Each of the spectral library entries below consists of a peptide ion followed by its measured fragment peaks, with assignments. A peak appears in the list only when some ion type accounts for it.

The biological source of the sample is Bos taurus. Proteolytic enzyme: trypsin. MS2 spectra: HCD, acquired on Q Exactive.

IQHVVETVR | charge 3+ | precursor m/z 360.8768
175.1190 85 y1
375.2352 66 y3
379.2092 48 b3
475.2608 46 y8-H2O^2
478.2818 48 b4
486.2665 18 y4-H2O
504.2780 100 y4
603.3453 62 y5
702.4157 44 y6
Assignment confidence: high, 99%